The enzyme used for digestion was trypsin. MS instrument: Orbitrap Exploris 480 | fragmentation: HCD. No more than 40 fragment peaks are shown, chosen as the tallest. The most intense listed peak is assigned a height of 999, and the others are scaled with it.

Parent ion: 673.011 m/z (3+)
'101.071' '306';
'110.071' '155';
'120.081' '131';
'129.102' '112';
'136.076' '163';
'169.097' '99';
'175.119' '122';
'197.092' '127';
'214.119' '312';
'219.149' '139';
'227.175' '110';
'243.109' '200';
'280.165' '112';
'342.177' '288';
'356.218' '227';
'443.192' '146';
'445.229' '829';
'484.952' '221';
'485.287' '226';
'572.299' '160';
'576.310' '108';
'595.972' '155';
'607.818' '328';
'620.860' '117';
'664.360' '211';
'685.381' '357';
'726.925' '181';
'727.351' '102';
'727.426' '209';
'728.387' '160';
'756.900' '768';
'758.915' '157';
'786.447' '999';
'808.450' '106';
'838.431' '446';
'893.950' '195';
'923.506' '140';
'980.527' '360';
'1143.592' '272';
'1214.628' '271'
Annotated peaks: y1 +R = 175.119, y6 = 576.310, y8 +PL = 786.447, y9 +H = 923.506, y10 +G = 980.527, y11 +Y = 1143.592, y11++ = 572.299, y12 +A = 1214.628, y12++ = 607.818, y13++ +I = 664.360, y15++ +GA = 728.387, y16++ +G = 756.900, y17++ +Y = 838.431, b2 +VN = 214.119, b3 +Q = 342.177, y18-NH3++ = 893.950, b2-NH3 = 197.092, int(NQ) = 243.109, immonium Q = 101.071, immonium H = 110.071, immonium Y = 136.076
Best candidate: VNQYGGAIAYGHPLASSGVR
Conf.: high
Mods: none | Chemical formula: C89H137N27O27 | Theoretical neutral mass: 2016.0177 Da | Share of listed intensity explained: 62% | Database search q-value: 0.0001 | Measured neutral mass: 2016.011 Da